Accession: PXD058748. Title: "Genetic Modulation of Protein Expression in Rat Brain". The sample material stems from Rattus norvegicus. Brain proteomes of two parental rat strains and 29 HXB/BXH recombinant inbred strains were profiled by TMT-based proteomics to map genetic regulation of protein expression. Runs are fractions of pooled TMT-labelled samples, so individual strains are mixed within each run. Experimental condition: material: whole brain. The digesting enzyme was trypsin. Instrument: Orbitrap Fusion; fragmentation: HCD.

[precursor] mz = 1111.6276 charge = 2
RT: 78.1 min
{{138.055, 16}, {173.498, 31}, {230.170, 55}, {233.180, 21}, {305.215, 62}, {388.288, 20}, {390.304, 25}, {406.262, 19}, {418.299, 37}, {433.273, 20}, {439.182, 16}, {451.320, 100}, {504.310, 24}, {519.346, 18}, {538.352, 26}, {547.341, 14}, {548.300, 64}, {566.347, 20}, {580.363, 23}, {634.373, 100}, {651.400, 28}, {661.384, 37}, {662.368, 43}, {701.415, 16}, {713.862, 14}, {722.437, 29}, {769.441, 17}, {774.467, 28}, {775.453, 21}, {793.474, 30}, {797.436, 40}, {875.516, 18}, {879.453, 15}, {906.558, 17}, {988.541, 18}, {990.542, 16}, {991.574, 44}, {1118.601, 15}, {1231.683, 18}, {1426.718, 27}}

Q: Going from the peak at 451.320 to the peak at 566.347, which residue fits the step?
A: The residue mass of aspartate (D) is 115.027, which matches the gap of 115.027.

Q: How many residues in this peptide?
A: Residues: 14.

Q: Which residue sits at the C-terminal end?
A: Lysine, K.

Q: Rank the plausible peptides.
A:
1. (+304.21)-QDIITLQDPTNLDK(+304.21), very high

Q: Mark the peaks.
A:
| m/z | ion |
|---|---|
| 451.32 | y1+ |
| 548.30 | b2+ |
| 305.22 | intact tag |
| 991.57 | y6+ |
| 661.38 | b3+ |
| 793.47 | y4+ |
| 774.47 | b4+ |
| 566.35 | y2+ |
| 433.27 | b1+ |
| 875.52 | b5+ |
| 1231.68 | b8+ |
Another precursor seems to contribute: (+304.21)-IEDLSQQAQLAAAEK(+304.21) [z=2] - b2+ 547.34, y2+ 580.36, y3+ 651.40, b3+ 662.37, y4+ 722.44, b4+ 775.45, y6+ 906.56, b6+ 990.54, b7+ 1118.60